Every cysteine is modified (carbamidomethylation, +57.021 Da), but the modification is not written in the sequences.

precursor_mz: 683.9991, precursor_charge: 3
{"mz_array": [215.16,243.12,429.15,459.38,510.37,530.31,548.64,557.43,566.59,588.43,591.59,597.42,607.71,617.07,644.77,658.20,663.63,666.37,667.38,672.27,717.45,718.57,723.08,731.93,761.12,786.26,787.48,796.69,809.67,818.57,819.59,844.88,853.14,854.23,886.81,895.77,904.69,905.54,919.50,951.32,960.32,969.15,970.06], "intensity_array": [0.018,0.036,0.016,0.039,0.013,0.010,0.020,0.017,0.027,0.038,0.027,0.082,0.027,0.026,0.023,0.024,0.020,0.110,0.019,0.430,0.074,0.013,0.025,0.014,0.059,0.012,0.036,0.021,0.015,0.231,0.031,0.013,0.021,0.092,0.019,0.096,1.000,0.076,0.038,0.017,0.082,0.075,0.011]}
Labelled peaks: 459.38 (y4) | 588.43 (y5 +E) | 717.45 (y6 +E) | 919.50 (y8 +TT) | 761.12 (y13^2) | 854.23 (y15^2 +AD) | 904.69 (y16^2 +T) | 969.15 (y17^2 +E) | 243.12 (b2 +IE) | 530.31 (b5 +TAD) | 787.48 (b7 +EK) | 566.59 (b10^2 +TNE) | 617.07 (b11^2 +T) | 796.69 (b14^2 +TEE) | 853.14 (b15^2 +I) | 895.77 (y16-18^2) | 597.42 (y16-18^3) | 960.32 (y17-18^2) | 723.08 (b13-18^2) | 818.57 (y7 or y14^2) | 718.57 (y6 iso1)
Sequence: IETADEKTNETTEEIQAK (high, 99%)
Molecular formula: C84H140N22O37
From protein: Dihydrolipoamide acetyltransferase component of pyruvate dehydrogenase complex (NWMN_1421, A0A0H3K8P0)
Protein positions: 74-91
Organism: Staphylococcus aureus
Observed mass: 2048.975 Da

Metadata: Material from Staphylococcus aureus subsp. aureus str. Newman was analysed. Sample conditions: strain: Newman; material: cells; medium: chemically defined medium without methionine; treatment: methionine addition after methionine deprivation; dose: 10 mM methionine. The digesting enzyme was trypsin. Fragment masses are of low resolution, good to about 0.5 m/z.